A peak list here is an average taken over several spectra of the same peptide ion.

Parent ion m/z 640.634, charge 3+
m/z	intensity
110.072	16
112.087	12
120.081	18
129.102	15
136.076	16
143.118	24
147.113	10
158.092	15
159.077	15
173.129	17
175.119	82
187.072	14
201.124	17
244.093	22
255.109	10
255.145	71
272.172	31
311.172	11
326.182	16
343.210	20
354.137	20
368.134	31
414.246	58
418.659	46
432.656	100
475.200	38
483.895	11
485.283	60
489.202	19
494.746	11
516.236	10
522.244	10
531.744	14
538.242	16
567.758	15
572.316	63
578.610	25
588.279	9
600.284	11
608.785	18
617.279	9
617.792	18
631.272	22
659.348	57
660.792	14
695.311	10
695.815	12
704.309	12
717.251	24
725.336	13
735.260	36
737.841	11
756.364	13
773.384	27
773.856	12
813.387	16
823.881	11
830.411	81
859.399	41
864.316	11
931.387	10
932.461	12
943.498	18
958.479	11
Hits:
- ADGINPEELLGNSSAAAPR and a potassium ion in place of a proton (+37.956 Da), position not fixed by the fragments (0.99)
Species: Escherichia coli
Assignments: [(175.119, "y1"), (830.411, "y9"), (255.145, "y2-NH3"), (572.316, "y6"), (485.283, "y5"), (414.246, "y4"), (659.348, "y7"), (272.172, "y2"), (773.384, "y8"), (578.610, "y17+++"), (244.093, "b3"), (343.210, "y3"), (943.498, "y10"), (813.387, "y9-NH3"), (326.182, "y3-NH3"), (159.077, "a2"), (158.092, "y1-NH3"), (187.072, "b2"), (756.364, "y8-NH3"), (725.336, "y14++"), (773.856, "y15-NH3++"), (112.087, "imm(R-NH3)"), (311.172, "internal AAAP"), (864.316, "b8")]

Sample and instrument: Species of origin: Escherichia coli. How were the ions fragmented? By HCD.